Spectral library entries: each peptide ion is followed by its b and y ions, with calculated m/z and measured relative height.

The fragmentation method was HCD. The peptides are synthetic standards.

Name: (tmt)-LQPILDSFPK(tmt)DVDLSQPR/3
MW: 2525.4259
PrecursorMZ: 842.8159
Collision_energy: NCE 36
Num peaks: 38
175.12 116 y1
272.17 159 y2
343.25 622 b1
400.23 29 y3
471.31 999 b2
487.26 58 y4
568.37 29 b3
600.35 840 y5
681.45 188 b4
692.39 840 y10²⁺
715.37 101 y6
765.93 101 y11²⁺
794.53 87 b5
799.49 58 b10²⁺
809.44 825 y12²⁺
814.44 434 y7
857.00 261 b11²⁺
866.96 116 y13²⁺
906.54 43 b12²⁺
909.56 492 b6
923.50 116 y14²⁺
929.47 101 y8
964.05 405 b13²⁺
980.04 29 y15²⁺
996.59 145 b7
1020.59 58 b14²⁺
1028.57 637 y16²⁺
1064.11 72 b15²⁺
1092.60 87 y17²⁺
1128.14 72 b16²⁺
1143.66 116 b8
1176.66 130 b17²⁺
1286.73 43 y9
1383.78 232 y10
1530.85 188 y11
1617.88 43 y12
1732.91 29 y13
1845.99 29 y14

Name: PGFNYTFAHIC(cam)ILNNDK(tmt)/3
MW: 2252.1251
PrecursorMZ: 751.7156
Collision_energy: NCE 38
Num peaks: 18
155.08 480 b2
302.15 140 b3
376.28 999 y1
416.19 90 b4
491.30 170 y2
518.24 220 b9²⁺
574.78 40 b10²⁺
579.26 60 b5
605.35 270 y3
654.80 80 b11²⁺
678.37 60 y9²⁺
719.39 460 y4
832.47 280 y5
898.41 70 b8
945.56 90 y6
1035.47 50 b9
1105.59 200 y7
1218.67 60 y8

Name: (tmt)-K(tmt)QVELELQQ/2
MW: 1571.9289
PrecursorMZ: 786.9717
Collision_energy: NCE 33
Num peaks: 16
147.08 90 y1
275.14 90 y2
388.22 30 y3
472.30 190 b4²⁺
528.84 190 b5²⁺
587.43 50 b1
593.37 999 b6²⁺
649.91 609 b7²⁺
713.94 689 b8²⁺
715.49 30 b2
814.56 40 b3
943.60 90 b4
1056.68 60 b5
1185.72 190 b6
1298.81 130 b7
1426.87 30 b8

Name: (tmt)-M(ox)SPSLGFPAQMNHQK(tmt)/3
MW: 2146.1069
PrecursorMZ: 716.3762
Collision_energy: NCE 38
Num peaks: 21
321.20 270 y3²⁺
376.28 999 y1
377.21 110 b1
378.22 100 y4²⁺
443.74 40 y5²⁺
464.24 100 b2
504.33 809 y2
543.29 60 y7²⁺
591.82 420 y8²⁺
641.39 410 y3
648.32 150 b4
693.86 50 y10²⁺
755.44 490 y4
761.41 100 b5
818.43 410 b6
842.45 100 y13²⁺
886.48 250 y5
965.50 330 b7
1014.54 50 y6
1085.57 60 y7
1182.63 170 y8

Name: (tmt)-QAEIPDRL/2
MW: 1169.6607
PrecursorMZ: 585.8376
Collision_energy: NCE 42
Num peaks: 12
132.10 20 y1
288.20 569 y2
358.23 350 b1
429.27 250 b2
500.28 270 y4
520.29 50 b7²⁺
558.31 999 b3
613.37 140 y5
671.39 300 b4
742.41 20 y6
813.45 80 y7
883.47 100 b6

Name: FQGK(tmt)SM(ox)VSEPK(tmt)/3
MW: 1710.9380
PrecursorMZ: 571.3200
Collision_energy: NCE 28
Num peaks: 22
237.17 100 y2²⁺
276.13 150 b2
333.16 20 b3
345.71 40 b4²⁺
376.28 60 y1
462.74 120 b6²⁺
468.26 10 y6²⁺
473.33 999 y2
511.77 30 y7²⁺
512.28 260 b7²⁺
555.79 90 b8²⁺
602.37 150 y3
620.32 230 b9²⁺
689.40 460 y4
690.41 200 b4
718.91 470 y9²⁺
777.45 30 b5
788.47 180 y5
935.51 10 y6
1022.54 10 y7
1023.55 20 b7
1239.62 10 b9

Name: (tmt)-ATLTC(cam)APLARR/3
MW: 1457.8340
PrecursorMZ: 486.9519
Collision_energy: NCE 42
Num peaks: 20
166.11 10 y2²⁺
175.12 819 y1
301.21 240 b1
306.70 350 y5²⁺
331.22 20 y2
342.22 110 y6²⁺
402.26 999 b2
422.23 50 y7²⁺
472.76 60 y8²⁺
515.34 729 b3
529.30 40 y9²⁺
579.82 60 y10²⁺
612.39 220 y5
616.39 380 b4
642.87 20 b10²⁺
683.43 40 y6
776.42 120 b5
843.46 30 y7
847.45 50 b6
944.51 20 y8

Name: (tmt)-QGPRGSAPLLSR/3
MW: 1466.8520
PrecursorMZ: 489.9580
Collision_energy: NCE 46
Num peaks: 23
175.12 999 y1
262.15 170 y2
293.19 50 y5²⁺
334.71 100 b4²⁺
358.23 390 b1
363.22 60 b5²⁺
375.24 210 y3
406.73 150 b6²⁺
415.25 609 b2
442.25 649 b7²⁺
488.32 230 y4
490.78 400 b8²⁺
512.30 50 b3
527.31 20 y10²⁺
547.32 180 b9²⁺
555.82 40 y11²⁺
585.37 470 y5
656.41 120 y6
743.44 100 y7
800.46 250 y8
812.46 40 b6
883.49 130 b7
1093.63 120 b9